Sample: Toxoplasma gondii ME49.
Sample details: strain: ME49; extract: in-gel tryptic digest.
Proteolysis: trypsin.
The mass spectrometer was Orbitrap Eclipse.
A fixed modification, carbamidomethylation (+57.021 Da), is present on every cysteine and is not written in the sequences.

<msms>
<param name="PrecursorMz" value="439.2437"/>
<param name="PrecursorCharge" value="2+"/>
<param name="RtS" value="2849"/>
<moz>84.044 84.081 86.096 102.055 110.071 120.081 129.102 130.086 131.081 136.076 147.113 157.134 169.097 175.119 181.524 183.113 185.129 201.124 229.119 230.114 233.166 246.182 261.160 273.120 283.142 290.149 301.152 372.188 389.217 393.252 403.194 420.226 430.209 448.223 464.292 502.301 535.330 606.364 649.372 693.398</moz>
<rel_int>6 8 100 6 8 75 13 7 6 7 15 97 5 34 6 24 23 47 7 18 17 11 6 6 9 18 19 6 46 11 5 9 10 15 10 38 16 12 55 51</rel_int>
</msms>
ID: EVFLVDR - secure
Molecular formula: C40H64N10O12
Theoretical neutral mass: 876.4705 Da
Matched intensity: 53%
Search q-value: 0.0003
Stretches of unproven order: E1-V2
Ion assignments: imm E-H2O = 84.044, imm L/I = 86.096, a1 = 102.055, imm F = 120.081, y1 = 175.119, a2 = 201.124, b2 = 229.119, internal FL-CO = 233.166, internal FL = 261.160, y2-NH3 = 273.120, y2 = 290.149, y3-NH3 = 372.188, y3 = 389.217, y4 = 502.301, y5 = 649.372